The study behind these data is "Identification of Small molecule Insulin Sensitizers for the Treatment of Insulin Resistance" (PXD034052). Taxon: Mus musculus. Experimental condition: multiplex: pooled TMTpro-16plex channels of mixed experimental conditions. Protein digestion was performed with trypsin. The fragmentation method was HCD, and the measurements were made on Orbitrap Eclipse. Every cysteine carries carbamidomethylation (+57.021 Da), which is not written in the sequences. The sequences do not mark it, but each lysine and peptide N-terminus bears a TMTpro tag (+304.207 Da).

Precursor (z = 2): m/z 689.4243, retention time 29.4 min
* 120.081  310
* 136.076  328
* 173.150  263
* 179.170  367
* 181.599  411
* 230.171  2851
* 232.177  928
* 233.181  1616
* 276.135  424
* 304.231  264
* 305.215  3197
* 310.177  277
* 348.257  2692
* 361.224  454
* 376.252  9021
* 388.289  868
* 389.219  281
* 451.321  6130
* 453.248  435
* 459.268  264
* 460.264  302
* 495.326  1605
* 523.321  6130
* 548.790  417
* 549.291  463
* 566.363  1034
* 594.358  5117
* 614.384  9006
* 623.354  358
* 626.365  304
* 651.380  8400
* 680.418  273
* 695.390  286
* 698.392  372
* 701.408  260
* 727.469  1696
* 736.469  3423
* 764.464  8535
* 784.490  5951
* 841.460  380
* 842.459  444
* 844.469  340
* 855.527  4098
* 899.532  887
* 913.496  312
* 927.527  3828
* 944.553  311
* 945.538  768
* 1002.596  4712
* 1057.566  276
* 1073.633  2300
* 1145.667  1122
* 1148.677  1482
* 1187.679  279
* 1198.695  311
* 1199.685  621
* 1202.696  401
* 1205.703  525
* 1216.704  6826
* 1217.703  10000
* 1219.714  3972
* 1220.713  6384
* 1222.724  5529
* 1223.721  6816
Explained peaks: Imm-F = 120.081, Imm-Y = 136.076, internal-FAG = 276.135, tag ion = 305.215, a1 = 348.257, b1 = 376.252, internal-FAGI = 389.219, y1 = 451.321, a2 = 495.326, b2 = 523.321, a3 = 566.363, b3 = 594.358, y2 = 614.384, b4 = 651.380, precursor-H2O++ = 680.418, y3 = 727.469, a5 = 736.469, b5 = 764.464, y4 = 784.490, y5 = 855.527, a6 = 899.532, b6 = 927.527, y6 = 1002.596
Possible sequences:
1. AFAGIYK (0.99)
Modifications: only the fixed ones
Molecular formula: C54[13C]14H106N10[15N]4O15
Calculated mass: 1376.8313 Da
Mass error: +2.0 ppm
Matched intensity: 59%
Bond coverage: 6 of 6
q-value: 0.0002
Peptide ends: one end was not made by the enzyme
Order taken from the database: none